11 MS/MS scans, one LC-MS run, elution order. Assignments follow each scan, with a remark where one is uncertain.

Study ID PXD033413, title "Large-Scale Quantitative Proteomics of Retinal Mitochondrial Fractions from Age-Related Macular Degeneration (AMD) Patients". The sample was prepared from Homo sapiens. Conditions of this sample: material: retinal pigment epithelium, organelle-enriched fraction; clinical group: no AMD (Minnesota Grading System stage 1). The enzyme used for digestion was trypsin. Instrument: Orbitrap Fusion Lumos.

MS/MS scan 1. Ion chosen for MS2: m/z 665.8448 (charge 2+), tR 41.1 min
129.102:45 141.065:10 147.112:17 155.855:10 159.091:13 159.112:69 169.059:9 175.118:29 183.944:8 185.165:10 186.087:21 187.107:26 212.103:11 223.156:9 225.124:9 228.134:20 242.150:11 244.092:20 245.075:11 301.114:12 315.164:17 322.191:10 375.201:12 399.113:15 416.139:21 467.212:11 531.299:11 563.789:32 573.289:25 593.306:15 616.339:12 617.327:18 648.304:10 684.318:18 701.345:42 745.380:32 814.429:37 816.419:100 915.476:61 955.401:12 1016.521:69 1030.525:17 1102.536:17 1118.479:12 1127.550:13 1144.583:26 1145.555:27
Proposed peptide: SVQTTLQTD[Dehydrated]EVK [55%]; alternatively SVQTTLQT[Dehydrated]DEVK [25%]; alternatively SVQTTLQTDE[Dehydrated]VK [10%]
The doubt is over which residue is modified.
What each peak is (top candidate):
| m/z | ion |
|---|---|
| 147.112 | y1 |
| 573.289 | y5 |
| 701.345 | y6 |
| 814.429 | y7 |
| 915.476 | y8 |
| 1016.521 | y9 |
| 1144.583 | y10 |
| 187.107 | b2 |
| 315.164 | b3 |
| 129.102 | y1-H2O |
| 684.318 | y6-NH3 |
| 1127.550 | y10-NH3 |
| 563.789 | y10-H2O^2 |
| 159.112 | a2 |
| 228.134 | int VQ |
| 242.150 | int LQ |

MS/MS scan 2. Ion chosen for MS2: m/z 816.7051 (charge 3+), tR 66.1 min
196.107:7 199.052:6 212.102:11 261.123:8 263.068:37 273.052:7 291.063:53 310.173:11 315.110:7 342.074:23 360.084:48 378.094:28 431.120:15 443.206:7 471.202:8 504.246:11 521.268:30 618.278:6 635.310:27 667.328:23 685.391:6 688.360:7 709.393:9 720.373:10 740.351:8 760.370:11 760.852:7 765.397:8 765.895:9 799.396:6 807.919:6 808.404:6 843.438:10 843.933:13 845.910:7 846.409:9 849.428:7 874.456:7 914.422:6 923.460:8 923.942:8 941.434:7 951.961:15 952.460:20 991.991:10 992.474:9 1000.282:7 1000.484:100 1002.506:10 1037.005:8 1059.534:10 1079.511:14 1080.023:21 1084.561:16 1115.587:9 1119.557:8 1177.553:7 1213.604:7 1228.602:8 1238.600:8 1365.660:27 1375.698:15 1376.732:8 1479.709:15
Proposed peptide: unidentified

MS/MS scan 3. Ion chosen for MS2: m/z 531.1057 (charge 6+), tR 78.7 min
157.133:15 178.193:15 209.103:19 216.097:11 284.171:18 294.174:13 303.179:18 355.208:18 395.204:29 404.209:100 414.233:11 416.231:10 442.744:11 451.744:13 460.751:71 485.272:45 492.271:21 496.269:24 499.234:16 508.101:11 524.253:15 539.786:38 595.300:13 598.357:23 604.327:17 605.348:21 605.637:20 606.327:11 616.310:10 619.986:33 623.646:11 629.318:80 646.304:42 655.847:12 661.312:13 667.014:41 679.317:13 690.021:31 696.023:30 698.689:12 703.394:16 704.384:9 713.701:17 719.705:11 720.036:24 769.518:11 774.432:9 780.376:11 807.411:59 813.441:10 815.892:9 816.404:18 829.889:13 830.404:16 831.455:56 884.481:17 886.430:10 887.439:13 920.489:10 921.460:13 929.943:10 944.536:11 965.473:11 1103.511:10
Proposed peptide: KVADALTNAVAH[Carbamidomethyl]VDDMPNALSALSDLHAHK [30%]
What each peak is:
| m/z | ion |
|---|---|
| 284.171 | y2 |
| 355.208 | y3 |
| 492.271 | y4 |
| 605.348 | y5 |
| 303.179 | y5^2 |
| 807.411 | y7 |
| 404.209 | y7^2 |
| 920.489 | y8 |
| 460.751 | y8^2 |
| 496.269 | y9^2 |
| 539.786 | y10^2 |
| 414.233 | b4 |
| 485.272 | b5 |
| 598.357 | b6 |
| 813.441 | b8 |
| 884.481 | b9 |
| 442.744 | b9^2 |
| 395.204 | y7-H2O^2 |
| 451.744 | y8-H2O^2 |
| 209.103 | int HA |
| 216.097 | int TN |

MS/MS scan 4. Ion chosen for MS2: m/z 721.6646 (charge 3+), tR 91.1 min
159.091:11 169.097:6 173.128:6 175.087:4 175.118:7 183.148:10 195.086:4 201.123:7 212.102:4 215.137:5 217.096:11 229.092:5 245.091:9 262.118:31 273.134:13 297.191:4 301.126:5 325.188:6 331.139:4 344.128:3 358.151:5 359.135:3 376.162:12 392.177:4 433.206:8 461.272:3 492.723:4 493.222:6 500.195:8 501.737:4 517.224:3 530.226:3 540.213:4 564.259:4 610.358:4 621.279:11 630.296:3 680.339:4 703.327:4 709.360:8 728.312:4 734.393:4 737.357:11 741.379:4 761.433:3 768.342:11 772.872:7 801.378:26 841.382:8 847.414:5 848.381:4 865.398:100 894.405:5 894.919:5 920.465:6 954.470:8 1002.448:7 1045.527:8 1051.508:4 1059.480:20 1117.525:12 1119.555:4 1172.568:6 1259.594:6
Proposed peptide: FNNWGGS[Formyl]LSLGHPFGATGC[Carbamidomethyl]R [85%]
What each peak is:
| m/z | ion |
|---|---|
| 175.118 | y1 |
| 392.177 | y3 |
| 493.222 | y4 |
| 564.259 | y5 |
| 621.279 | y6 |
| 768.342 | y7 |
| 865.398 | y8 |
| 433.206 | y8^2 |
| 1002.448 | y9 |
| 501.737 | y9^2 |
| 1059.480 | y10 |
| 1172.568 | y11 |
| 1259.594 | y12 |
| 630.296 | y12^2 |
| 772.872 | y15^2 |
| 801.378 | y16^2 |
| 894.405 | y17^2 |
| 262.118 | b2 |
| 376.162 | b3 |
| 848.381 | y8-NH3 |
| 492.723 | y9-H2O^2 |
| 245.091 | b2-NH3 |
| 358.151 | b3-H2O |
| 359.135 | b3-NH3 |
| 173.128 | int LS-CO |
| 195.086 | int GH |
| 201.123 | int LS |
| 229.092 | int NN |
| 159.091 | imm W |

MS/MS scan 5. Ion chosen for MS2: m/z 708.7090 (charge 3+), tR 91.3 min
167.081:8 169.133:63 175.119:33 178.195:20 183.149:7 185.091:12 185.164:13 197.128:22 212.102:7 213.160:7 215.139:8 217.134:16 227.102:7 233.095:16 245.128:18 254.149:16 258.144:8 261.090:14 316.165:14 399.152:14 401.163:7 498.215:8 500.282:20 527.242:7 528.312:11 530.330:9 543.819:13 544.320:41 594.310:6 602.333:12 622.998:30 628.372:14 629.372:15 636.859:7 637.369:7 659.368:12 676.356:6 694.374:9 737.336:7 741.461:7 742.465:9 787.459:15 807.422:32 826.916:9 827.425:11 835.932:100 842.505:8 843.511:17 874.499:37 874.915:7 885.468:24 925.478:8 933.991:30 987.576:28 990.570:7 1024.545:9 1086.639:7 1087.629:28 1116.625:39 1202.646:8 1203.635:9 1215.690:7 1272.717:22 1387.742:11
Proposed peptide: SGLPVGPEN[Deamidated]GVELSKEELIR [99%]
What each peak is:
| m/z | ion |
|---|---|
| 175.119 | y1 |
| 530.330 | y4 |
| 659.368 | y5 |
| 787.459 | y6 |
| 874.499 | y7 |
| 987.576 | y8 |
| 1116.625 | y9 |
| 1215.690 | y10 |
| 1272.717 | y11 |
| 636.859 | y11^2 |
| 1387.742 | y12 |
| 694.374 | y12^2 |
| 807.422 | y14^2 |
| 835.932 | y15^2 |
| 885.468 | y16^2 |
| 933.991 | y17^2 |
| 622.998 | y17^3 |
| 258.144 | b3 |
| 827.425 | y15-NH3^2 |
| 925.478 | y17-NH3^2 |
| 169.133 | int PV-CO |
| 197.128 | int PV |
| 227.102 | int PE |
| 254.149 | int PVG |
| 399.152 | int GPEN[Deamidated] |
| 401.163 | int EN[Deamidated]GV |
| 498.215 | int PEN[Deamidated]GV |

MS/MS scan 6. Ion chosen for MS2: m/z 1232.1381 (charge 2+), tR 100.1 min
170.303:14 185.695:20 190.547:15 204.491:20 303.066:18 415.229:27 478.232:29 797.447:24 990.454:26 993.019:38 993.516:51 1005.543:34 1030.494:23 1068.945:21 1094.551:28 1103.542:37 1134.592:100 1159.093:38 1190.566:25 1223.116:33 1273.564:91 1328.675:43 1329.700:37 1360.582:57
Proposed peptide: RLEGELVAHEPAIQNVLDMAEK picked at isotope +1 [60%]
What each peak is:
| m/z | ion |
|---|---|
| 478.232 | y4 |
| 1328.675 | y12 |
| 797.447 | b7 |
| 1005.543 | b9 |
| 1134.592 | b10 |
| 993.019 | b18^2 |
| 1030.494 | y9-NH3 |
| 1223.116 | prec-NH3^2 |
| 993.516 | b18^2 M+1 |

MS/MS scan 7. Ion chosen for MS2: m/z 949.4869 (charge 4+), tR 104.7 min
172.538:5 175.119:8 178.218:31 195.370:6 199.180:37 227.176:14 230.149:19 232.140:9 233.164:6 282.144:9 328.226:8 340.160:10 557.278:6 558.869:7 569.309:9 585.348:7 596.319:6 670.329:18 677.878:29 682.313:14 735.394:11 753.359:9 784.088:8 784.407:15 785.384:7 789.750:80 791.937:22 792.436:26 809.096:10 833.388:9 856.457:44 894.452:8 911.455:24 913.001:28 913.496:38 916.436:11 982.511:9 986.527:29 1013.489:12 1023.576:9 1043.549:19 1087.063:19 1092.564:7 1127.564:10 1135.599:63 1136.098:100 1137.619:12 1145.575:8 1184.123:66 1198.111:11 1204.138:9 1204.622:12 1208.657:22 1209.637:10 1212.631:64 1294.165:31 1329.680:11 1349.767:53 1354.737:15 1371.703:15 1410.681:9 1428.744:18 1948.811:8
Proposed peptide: LITKPQNLNDAYGPPSNFLEIDVS[Formyl]NPQTVGVGRGR [25%]; alternatively LITKPQNLNDAYGPPSNFLEIDVSNPQT[Formyl]VGVGRGR [10%]
The doubt is over which residue is modified.
What each peak is (top candidate):
| m/z | ion |
|---|---|
| 175.119 | y1 |
| 232.140 | y2 |
| 1354.737 | y13 |
| 677.878 | y13^2 |
| 735.394 | y14^2 |
| 791.937 | y15^2 |
| 856.457 | y16^2 |
| 913.001 | y17^2 |
| 986.527 | y18^2 |
| 1043.549 | y19^2 |
| 1087.063 | y20^2 |
| 1135.599 | y21^2 |
| 1184.123 | y22^2 |
| 789.750 | y22^3 |
| 1212.631 | y23^2 |
| 1294.165 | y24^2 |
| 1329.680 | y25^2 |
| 227.176 | b2 |
| 328.226 | b3 |
| 1137.619 | b10 |
| 569.309 | b10^2 |
| 1208.657 | b11 |
| 1371.703 | b12 |
| 1428.744 | b13 |
| 1204.138 | y23-NH3^2 |
| 596.319 | b11-NH3^2 |
| 199.180 | a2 |
| 792.436 | y15^2 M+1 |
| 913.496 | y17^2 M+1 |
| 1136.098 | y21^2 M+1 |

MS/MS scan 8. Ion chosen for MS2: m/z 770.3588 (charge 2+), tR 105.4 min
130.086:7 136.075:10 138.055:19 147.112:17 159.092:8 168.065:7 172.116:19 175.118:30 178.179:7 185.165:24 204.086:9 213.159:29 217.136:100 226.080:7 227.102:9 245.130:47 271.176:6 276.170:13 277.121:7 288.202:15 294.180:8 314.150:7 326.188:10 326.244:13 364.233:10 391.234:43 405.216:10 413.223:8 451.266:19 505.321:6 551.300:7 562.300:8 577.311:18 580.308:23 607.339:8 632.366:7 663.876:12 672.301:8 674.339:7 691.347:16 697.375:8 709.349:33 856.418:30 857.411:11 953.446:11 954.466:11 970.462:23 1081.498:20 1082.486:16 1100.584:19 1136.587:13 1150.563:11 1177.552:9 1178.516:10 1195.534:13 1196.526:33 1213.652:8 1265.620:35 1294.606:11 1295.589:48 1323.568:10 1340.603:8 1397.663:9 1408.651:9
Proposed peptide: MLVN[Ammonia-loss]ENFEEYLR [65%]; alternatively MLVNEN[Ammonia-loss]FEEYLR [5%]
The doubt is over which residue is modified.
What each peak is (top candidate):
| m/z | ion |
|---|---|
| 175.118 | y1 |
| 288.202 | y2 |
| 451.266 | y3 |
| 580.308 | y4 |
| 709.349 | y5 |
| 856.418 | y6 |
| 970.462 | y7 |
| 1196.526 | y9 |
| 1295.589 | y10 |
| 245.130 | b2 |
| 271.176 | y2-NH3 |
| 562.300 | y4-H2O |
| 691.347 | y5-H2O |
| 1081.498 | y8-H2O |
| 1082.486 | y8-NH3 |
| 1178.516 | y9-H2O |
| 326.188 | b3-H2O |
| 217.136 | a2 |
| 185.165 | int LV-CO |
| 213.159 | int LV |
| 136.075 | imm Y |

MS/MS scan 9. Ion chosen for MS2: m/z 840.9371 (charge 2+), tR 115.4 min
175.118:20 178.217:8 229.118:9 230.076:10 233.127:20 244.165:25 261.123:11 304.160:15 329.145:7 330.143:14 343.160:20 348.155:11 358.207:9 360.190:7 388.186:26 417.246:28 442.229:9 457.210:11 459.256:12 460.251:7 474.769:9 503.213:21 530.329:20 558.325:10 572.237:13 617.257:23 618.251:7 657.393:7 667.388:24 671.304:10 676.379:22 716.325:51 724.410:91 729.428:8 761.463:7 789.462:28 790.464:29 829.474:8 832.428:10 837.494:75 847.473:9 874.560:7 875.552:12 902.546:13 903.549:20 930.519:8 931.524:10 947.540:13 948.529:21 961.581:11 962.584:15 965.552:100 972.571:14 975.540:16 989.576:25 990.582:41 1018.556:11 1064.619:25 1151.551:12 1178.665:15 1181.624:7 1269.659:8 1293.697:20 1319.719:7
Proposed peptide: [Glu->pyro-Glu]-EYLDNVQLGHILER [75%]
What each peak is:
| m/z | ion |
|---|---|
| 175.118 | y1 |
| 304.160 | y2 |
| 417.246 | y3 |
| 530.329 | y4 |
| 667.388 | y5 |
| 724.410 | y6 |
| 837.494 | y7 |
| 965.552 | y8 |
| 1064.619 | y9 |
| 1178.665 | y10 |
| 1293.697 | y11 |
| 388.186 | b3 |
| 503.213 | b4 |
| 617.257 | b5 |
| 716.325 | b6 |
| 1151.551 | b10 |
| 947.540 | y8-H2O |
| 948.529 | y8-NH3 |
| 474.769 | y8-NH3^2 |
| 360.190 | a3 |
| 832.428 | prec-NH3^2 |
| 229.118 | int LD |
| 230.076 | int DN |
| 329.145 | int DNV |
| 343.160 | int LDN |
| 442.229 | int LDNV |

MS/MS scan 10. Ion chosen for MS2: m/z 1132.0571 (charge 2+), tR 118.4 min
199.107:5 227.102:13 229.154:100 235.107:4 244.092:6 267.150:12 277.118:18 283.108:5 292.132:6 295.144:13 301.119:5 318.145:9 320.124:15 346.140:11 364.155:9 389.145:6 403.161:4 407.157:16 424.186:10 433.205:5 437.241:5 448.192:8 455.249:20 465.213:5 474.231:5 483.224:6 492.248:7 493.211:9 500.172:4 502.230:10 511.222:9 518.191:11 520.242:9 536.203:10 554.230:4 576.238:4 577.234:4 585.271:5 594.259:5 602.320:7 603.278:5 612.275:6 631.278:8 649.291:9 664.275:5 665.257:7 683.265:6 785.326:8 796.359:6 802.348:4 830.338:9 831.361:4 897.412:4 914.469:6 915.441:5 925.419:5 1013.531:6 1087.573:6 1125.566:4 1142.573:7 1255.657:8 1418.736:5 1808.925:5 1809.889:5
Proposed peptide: NALKQETEVELYNEFPEPI [90%]
What each peak is:
| m/z | ion |
|---|---|
| 229.154 | y2 |
| 455.249 | y4 |
| 602.320 | y5 |
| 914.469 | b8 |
| 1013.531 | b9 |
| 1142.573 | b10 |
| 1255.657 | b11 |
| 1418.736 | b12 |
| 437.241 | y4-H2O |
| 389.145 | int YNE-H2O |
| 407.157 | int YNE |
| 520.242 | int ELYN |
| 554.230 | int YNEF |

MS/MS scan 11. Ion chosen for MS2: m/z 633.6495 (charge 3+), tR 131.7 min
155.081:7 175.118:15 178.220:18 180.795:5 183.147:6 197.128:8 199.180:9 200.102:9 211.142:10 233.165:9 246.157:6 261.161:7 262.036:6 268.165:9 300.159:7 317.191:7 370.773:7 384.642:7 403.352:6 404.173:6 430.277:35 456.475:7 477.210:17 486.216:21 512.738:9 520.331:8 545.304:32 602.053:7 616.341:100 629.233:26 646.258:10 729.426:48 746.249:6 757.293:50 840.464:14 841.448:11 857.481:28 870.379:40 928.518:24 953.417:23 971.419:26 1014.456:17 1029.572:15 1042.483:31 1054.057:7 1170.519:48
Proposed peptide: C[Pyro-carbamidomethyl]DRVDQLTAQLADLAAR [70%]
What each peak is:
| m/z | ion |
|---|---|
| 175.118 | y1 |
| 246.157 | y2 |
| 317.191 | y3 |
| 430.277 | y4 |
| 545.304 | y5 |
| 616.341 | y6 |
| 729.426 | y7 |
| 857.481 | y8 |
| 928.518 | y9 |
| 1029.572 | y10 |
| 629.233 | b5 |
| 757.293 | b6 |
| 870.379 | b7 |
| 971.419 | b8 |
| 486.216 | b8^2 |
| 1170.519 | b10 |
| 300.159 | y6-NH3^2 |
| 840.464 | y8-NH3 |
| 953.417 | b8-H2O |
| 477.210 | b8-H2O^2 |
| 200.102 | int AQ |